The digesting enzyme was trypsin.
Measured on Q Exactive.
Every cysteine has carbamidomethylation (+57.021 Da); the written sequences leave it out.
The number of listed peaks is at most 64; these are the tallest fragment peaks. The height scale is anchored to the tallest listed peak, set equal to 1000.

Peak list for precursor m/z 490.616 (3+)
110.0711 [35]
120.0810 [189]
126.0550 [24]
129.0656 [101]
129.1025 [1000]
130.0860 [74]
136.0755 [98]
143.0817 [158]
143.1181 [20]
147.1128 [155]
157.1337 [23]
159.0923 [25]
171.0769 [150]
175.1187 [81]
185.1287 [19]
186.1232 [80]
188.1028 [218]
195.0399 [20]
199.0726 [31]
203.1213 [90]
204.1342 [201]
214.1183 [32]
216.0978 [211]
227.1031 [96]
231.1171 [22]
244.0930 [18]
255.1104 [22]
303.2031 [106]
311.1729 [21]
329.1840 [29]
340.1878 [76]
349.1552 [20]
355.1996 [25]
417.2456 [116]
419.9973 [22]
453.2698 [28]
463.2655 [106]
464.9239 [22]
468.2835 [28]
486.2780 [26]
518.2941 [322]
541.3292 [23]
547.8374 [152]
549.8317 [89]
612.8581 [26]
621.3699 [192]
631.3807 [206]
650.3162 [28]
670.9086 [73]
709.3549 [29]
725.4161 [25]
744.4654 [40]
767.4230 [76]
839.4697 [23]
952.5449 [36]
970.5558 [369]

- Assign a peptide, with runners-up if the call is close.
  1. NTGVKPEILTNVGK [0.99]

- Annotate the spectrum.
  129.1025: y(1)-H2O | 130.0860: y(1)-NH3 | 147.1128: y(1) | 186.1232: y(2)-H2O | 188.1028: a(2) | 199.0726: b(2)-NH3 | 204.1342: y(2) | 214.1183: internal NV | 216.0978: b(2) | 227.1031: internal PE | 255.1104: b(3)-H2O | 303.2031: y(3) | 311.1729: internal LTN-H2O | 329.1840: internal LTN | 340.1878: internal PEI | 355.1996: internal KPE | 417.2456: y(4) | 453.2698: internal PEIL | 468.2835: internal KPEI | 518.2941: y(5) | 549.8317: y(10)²⁺ | 631.3807: y(6) | 709.3549: b(7)-NH3 | 744.4654: y(7) | 839.4697: b(8) | 952.5449: b(9) | 970.5558: y(9)

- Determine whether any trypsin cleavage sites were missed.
  No missed sites.

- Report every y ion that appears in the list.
  y1, y2, y3, y4, y5, y6, y7, y9 and y10.

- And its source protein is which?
  2-oxoglutarate dehydrogenase, mitochondrial (LOC101259749, A0A3Q7HH10), residues 417 to 430.